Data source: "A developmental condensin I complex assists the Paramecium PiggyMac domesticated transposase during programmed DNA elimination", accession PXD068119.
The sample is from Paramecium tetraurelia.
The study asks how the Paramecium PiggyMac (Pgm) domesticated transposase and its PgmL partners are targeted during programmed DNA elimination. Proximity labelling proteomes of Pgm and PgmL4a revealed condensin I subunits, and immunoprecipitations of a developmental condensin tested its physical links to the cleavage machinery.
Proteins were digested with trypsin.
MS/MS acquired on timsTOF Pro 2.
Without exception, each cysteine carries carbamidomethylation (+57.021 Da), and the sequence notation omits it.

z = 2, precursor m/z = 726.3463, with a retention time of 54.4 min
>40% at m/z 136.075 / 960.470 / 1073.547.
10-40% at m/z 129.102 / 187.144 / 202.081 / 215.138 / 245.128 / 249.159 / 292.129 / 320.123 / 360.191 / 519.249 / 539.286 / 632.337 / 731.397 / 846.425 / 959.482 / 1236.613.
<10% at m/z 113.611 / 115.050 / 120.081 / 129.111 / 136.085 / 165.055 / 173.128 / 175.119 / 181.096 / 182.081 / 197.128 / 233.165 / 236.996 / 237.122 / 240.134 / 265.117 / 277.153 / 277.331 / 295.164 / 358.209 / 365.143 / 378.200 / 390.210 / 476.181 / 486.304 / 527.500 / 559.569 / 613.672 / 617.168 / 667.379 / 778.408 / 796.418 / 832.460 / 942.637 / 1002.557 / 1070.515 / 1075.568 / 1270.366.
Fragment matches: 182.081 [y1 +Y], 295.164 [y2 +L], 539.286 [y4 +PF], 667.379 [y5 +K], 796.418 [y6 +E], 959.482 [y7 +Y], 202.081 [b2 +SN], 365.143 [b3 +Y], 277.153 [y2-H2O], 778.408 [y6-H2O], 1070.515 [y8-NH3], 476.181 [b4-NH3], 358.209 [internal-PFL], 486.304 [internal-KPFL], 120.081 [Imm-F], 136.075 [Imm-Y]
Putative peptide: SNYQYEKPFLY
Chance of being right: 0.99
Other possibilities: none in contention
Molecular formula: C70H94N14O20
Share of listed intensity explained: 31%
Residues the ladder does not order: S1-N2, P8-F9